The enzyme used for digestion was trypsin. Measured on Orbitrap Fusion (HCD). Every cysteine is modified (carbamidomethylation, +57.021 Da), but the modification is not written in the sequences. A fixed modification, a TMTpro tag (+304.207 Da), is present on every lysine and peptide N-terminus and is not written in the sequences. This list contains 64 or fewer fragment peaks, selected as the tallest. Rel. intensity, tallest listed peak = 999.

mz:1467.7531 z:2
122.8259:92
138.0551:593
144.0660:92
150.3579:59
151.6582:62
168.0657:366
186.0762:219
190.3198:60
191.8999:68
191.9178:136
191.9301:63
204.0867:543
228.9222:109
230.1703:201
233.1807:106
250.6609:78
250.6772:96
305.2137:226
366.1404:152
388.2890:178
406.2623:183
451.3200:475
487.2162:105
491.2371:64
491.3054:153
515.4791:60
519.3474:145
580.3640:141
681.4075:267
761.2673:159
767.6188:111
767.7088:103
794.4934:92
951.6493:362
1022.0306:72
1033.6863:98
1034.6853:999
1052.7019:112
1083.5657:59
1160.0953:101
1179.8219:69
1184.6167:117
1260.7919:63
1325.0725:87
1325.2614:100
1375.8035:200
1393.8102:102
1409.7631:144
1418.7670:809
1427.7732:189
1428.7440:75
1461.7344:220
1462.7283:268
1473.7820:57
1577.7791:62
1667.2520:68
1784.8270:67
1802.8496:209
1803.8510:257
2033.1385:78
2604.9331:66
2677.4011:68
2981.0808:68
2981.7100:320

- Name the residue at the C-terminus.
  K, lysine.

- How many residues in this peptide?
  Peptide length = 17 residues.

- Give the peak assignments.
  451.3200 [y1 +K]; 580.3640 [y2 +E]; 681.4075 [y3 +T]; 794.4934 [y4 +I]; 1083.5657 [y6 +CE]; 1184.6167 [y7 +T]; 1461.7344 [y10 +GGY]; 1802.8496 [y13 +PED]; 406.2623 [b1 +T]; 519.3474 [b2 +I]; 951.6493 [b3 +K]; 1473.7820 [b7]; 1784.8270 [y13-H2O]; 1034.6853 [b4-H3PO4]; 1260.7919 [b6-H3PO4]; 1375.8035 [b7-H3PO4]; 1022.0306 [b13-H3PO4^2]; 1418.7670 [parent-H3PO4^2]; 305.2137 [intact tag]; 1462.7283 [y10 13C]; 1803.8510 [y13 13C]

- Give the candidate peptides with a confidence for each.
  TIKT[Phospho]PEDGGYTCEITEK
Assignment confidence: 0.99

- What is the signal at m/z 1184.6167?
  m/z 1184.6167 is labelled y7, which refers to the last 7 residues (TCEITEK), charge 1+.